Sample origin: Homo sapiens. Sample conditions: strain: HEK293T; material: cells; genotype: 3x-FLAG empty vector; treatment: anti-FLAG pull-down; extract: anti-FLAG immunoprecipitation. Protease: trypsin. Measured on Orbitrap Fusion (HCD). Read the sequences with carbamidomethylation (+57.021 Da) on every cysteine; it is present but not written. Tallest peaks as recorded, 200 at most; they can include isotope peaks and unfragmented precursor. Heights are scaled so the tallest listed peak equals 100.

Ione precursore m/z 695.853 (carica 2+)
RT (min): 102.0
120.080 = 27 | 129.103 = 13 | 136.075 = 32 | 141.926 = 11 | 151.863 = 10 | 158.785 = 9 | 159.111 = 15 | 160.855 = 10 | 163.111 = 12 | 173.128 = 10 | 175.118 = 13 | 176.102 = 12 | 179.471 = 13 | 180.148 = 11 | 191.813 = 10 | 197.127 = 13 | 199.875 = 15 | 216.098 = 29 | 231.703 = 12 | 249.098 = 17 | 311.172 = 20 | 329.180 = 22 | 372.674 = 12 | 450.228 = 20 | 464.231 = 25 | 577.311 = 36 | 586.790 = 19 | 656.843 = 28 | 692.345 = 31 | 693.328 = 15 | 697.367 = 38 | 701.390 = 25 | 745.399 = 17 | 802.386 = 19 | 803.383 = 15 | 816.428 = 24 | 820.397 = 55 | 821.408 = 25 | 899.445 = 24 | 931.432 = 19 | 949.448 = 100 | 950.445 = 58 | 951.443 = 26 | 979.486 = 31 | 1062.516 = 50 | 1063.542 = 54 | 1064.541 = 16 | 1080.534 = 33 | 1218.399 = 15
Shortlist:
1) ISQLEQDLASMR, probability 99%
PTMs: none | Chemical formula: C57H99N17O21S | Theoretical neutral mass: 1389.6922 Da | Intensity explained: 47% | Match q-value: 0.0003 | Protein match: Sperm-associated antigen 5 (SPAG5, Q96R06) | Position in protein: 596-607 | Species: Homo sapiens
Identified fragments: y1 +R = 175.118 | y4 +ASM = 464.231 | y5 +L = 577.311 | y6 +D = 692.345 | y7 +Q = 820.397 | y8 +E = 949.448 | y9 +L = 1062.516 | b3 +ISQ = 329.180 | y7-H2O = 802.386 | y8-H2O = 931.432 | y10-H2O^2+ = 586.790 | b3-H2O = 311.172 | a2 = 173.128 | internal-SQ = 216.098 | y7-H2O 13C = 803.383 | y8 13C = 950.445 | y8 13C2 = 951.443